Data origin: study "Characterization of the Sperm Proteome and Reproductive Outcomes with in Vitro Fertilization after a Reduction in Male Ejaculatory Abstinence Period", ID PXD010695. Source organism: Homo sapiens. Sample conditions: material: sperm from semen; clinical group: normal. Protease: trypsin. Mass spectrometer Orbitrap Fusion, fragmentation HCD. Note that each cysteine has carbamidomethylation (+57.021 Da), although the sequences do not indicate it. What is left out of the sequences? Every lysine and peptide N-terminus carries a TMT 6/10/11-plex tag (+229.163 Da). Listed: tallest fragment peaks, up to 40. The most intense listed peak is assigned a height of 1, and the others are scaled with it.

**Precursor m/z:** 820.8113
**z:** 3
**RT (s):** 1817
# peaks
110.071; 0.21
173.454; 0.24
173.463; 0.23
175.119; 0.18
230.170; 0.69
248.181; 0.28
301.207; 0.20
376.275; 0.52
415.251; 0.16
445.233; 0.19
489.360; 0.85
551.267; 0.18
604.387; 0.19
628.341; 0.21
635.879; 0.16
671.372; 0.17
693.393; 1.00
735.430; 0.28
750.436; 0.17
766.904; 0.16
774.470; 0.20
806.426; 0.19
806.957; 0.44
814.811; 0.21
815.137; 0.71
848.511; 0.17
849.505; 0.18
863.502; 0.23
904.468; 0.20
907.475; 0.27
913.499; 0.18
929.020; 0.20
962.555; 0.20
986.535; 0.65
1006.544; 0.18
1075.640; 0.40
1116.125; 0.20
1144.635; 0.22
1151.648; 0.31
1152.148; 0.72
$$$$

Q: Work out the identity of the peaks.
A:
mz,ion
376.275,y1
489.360,y2
604.387,y3
735.430,y4
848.511,y5
962.555,y6
1075.640,y7
774.470,y9^2
301.207,b1
415.251,b2
671.372,b4
913.499,b6
635.879,b7^2
693.393,b8^2
806.957,b10^2
863.502,b11^2
929.020,b12^2
986.535,b13^2
814.811,p-H2O^3
815.137,p-NH3^3
230.170,whole tag

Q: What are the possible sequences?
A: ANQQLEKDLNLMDIK (confident, 99%)

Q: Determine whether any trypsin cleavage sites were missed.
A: Missed cleavages: 1; C-terminal to K7.

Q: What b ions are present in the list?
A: b1, b2, b4, b6, b7, b8, b10, b11, b12 and b13.